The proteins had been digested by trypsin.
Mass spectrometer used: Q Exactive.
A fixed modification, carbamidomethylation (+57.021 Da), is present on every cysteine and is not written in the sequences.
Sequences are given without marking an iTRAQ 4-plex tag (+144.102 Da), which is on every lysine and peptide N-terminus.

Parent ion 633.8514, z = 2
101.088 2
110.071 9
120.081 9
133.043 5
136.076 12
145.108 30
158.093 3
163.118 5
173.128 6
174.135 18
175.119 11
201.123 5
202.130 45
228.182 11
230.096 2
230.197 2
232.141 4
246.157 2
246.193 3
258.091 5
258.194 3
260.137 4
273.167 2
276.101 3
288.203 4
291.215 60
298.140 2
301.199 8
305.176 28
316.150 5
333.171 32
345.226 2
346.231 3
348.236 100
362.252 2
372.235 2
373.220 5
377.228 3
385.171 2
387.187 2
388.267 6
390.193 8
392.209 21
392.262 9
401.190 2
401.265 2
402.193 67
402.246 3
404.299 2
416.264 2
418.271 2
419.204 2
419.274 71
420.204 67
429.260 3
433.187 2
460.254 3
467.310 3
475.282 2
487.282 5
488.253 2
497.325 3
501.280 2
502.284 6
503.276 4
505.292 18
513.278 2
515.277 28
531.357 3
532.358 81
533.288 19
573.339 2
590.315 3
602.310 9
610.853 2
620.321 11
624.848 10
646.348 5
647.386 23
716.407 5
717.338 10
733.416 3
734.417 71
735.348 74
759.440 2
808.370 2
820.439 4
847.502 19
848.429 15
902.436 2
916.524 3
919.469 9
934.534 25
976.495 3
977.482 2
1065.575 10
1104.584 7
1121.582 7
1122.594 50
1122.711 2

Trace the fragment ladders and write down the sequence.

Charge 2+ and m/z 633.8514 put the neutral mass of the precursor at 1265.688 Da.

The y series goes from the C-terminus, and its starting value is water plus a proton (19.018):
y1 291.215: +272.197 = K(+144.10)
y2 348.236: +57.021 = G
y3 419.274: +71.038 = A
y4 532.358: +113.084 = L/I
y5 647.386: +115.028 = D
y6 734.417: +87.031 = S
y7 847.502: +113.085 = L/I
y8 934.534: +87.032 = S
y9 1065.575: +131.041 = M
From the final y ion to the whole peptide (MH+): 201.12 = G with the terminal +144.10

b ladder from the N-terminus, baseline proton = 1.007:
b1 202.130: +201.123 = G with the terminal +144.10
b2 333.171: +131.041 = M
b3 420.204: +87.033 = S
b4 533.288: +113.084 = L/I
b5 620.321: +87.033 = S
b6 735.348: +115.027 = D
b7 848.429: +113.081 = L/I
b8 919.469: +71.040 = A
b9 976.495: +57.026 = G
From the final b ion to the whole peptide (MH+ minus water): 272.19 = K(+144.10)

The peptide assignment is GMSISDLAGK, for which the calculated mass is 1265.689 Da. The mass differences alone cannot distinguish L from I.

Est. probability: 0.99
Peak identities:
- y1, 291.215
- y2, 348.236
- y3, 419.274
- y4, 532.358
- y5, 647.386
- y6, 734.417
- y7, 847.502
- y8, 934.534
- y9, 1065.575
- b1, 202.130
- b2, 333.171
- b3, 420.204
- b4, 533.288
- b5, 620.321
- b6, 735.348
- b7, 848.429
- b8, 919.469
- b9, 976.495
- y3-H2O, 401.265
- y3-NH3, 402.246
- y6-H2O, 716.407
- y8-H2O, 916.524
- b3-H2O, 402.193
- b4-H2O, 515.277
- b5-H2O, 602.310
- b6-H2O, 717.338
- a1, 174.135
- a2, 305.176
- a3, 392.209
- a4, 505.292
- a7, 820.439
- precursor-H2O²⁺, 624.848
- int(SI-CO), 173.128
- int(SI), 201.123
- int(ISD-H2O), 298.140
- int(ISD), 316.150
- int(SDLA), 387.187
- whole tag, 145.108